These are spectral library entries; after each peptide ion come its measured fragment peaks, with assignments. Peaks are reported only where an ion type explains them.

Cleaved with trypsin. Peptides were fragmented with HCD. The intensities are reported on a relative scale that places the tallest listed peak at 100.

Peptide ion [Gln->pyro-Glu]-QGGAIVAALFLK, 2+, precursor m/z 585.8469
120.081:82.5% = Imm-F
129.103:27.6% = y1-H2O
130.087:14.5% = y1-NH3
147.114:33.0% = y1
242.151:21.8% = internal GAI
256.166:22.1% = internal AAL
260.198:24.0% = y2
269.126:74.5% = a4
284.197:6.8% = internal AIV
297.121:100.0% = b4
332.199:12.9% = internal ALF
382.210:55.6% = a5
403.234:29.4% = internal AALF
407.267:33.6% = y3
410.206:34.6% = b5
509.272:11.9% = b6
520.353:14.1% = y4
580.310:6.2% = b7
591.389:17.7% = y5
662.426:69.3% = y6
761.494:75.2% = y7
874.574:11.3% = y8
Match probability: 0.99

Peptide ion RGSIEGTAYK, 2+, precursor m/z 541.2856
129.103:41.7% = y1-H2O
130.087:21.6% = y1-NH3
136.076:100.0% = Imm-Y
147.113:32.0% = y1
310.177:15.4% = y2
342.182:2.7% = b7-H2O++
532.778:4.0% = precursor-NH3++
539.282:4.7% = y5
600.311:3.3% = b6
673.368:2.6% = a7
683.349:5.3% = b7-H2O
701.361:8.2% = b7
744.404:17.7% = a8
772.401:21.4% = b8
907.465:13.4% = y9-H2O
935.460:8.0% = b9
Match probability: 0.99

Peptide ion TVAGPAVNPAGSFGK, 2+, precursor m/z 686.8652
120.081:7.1% = Imm-F
129.103:11.1% = y1-H2O
130.087:3.5% = y1-NH3
141.104:4.7% = internal PA-CO
147.114:6.3% = y1
155.082:5.2% = internal GP
169.098:12.4% = internal PA
173.129:100.0% = a2
186.125:4.3% = y2-H2O
201.124:43.4% = b2
204.135:8.3% = y2
226.119:15.6% = internal AGP
254.151:3.8% = b3-H2O
268.167:4.5% = internal PAV
272.162:9.0% = b3
297.157:9.4% = internal AGPA
311.172:3.2% = b4-H2O
325.190:3.5% = internal VAGP
329.184:2.9% = b4
351.204:8.6% = y3
382.211:4.5% = internal PAVN
438.238:3.8% = y4
479.259:3.1% = b6-H2O
495.259:9.9% = y5
522.779:16.1% = y11++
551.293:4.3% = y12++
566.298:4.5% = y6
645.338:4.3% = y7-H2O
663.348:58.8% = y7
759.379:2.9% = y8-H2O
760.370:4.0% = y8-NH3
777.392:39.6% = y8
876.458:18.6% = y9
947.499:9.7% = y10
1026.546:3.5% = y11-H2O
1044.551:18.7% = y11
1101.571:16.7% = y12
1155.580:4.4% = y13-NH3
1172.609:20.8% = y13
Match probability: 0.99